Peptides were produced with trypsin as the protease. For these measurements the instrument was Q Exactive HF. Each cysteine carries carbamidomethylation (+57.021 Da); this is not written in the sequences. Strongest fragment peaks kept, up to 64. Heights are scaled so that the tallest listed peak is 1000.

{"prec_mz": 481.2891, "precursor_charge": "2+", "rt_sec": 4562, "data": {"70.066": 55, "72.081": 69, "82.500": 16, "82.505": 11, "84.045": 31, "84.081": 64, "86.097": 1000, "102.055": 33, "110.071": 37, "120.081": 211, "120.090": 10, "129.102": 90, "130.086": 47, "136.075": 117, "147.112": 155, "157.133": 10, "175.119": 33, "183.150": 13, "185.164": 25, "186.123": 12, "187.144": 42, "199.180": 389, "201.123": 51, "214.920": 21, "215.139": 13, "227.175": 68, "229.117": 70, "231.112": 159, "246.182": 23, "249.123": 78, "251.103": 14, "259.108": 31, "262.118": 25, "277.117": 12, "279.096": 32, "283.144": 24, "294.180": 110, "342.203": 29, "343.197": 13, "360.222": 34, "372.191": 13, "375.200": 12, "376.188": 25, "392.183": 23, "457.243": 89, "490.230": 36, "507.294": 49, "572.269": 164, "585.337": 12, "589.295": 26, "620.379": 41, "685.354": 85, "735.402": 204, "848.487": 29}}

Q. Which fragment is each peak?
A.
147.112 y1
246.182 y2
360.222 y3
507.294 y4
620.379 y5
735.402 y6
848.487 y7
227.175 b2
342.203 b3
129.102 y1-H2O
130.086 y1-NH3
343.197 y3-NH3
199.180 a2
201.123 internal ID-CO
229.117 internal ID
262.118 internal FN
375.200 internal LFN
376.188 internal DLF
490.230 internal DLFN
72.081 imm(V)
84.081 imm(K-NH3)
86.097 imm(L/I)
120.081 imm(F)

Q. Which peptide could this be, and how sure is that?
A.
- LIDLFNVK, probability 99%

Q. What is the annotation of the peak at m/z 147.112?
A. m/z 147.112, ion y1, the last residue (K), charge 1+.

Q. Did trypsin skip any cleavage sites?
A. No site was missed.

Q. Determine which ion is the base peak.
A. That's imm(L/I) at m/z 86.097, in other words the immonium ion of leucine or isoleucine.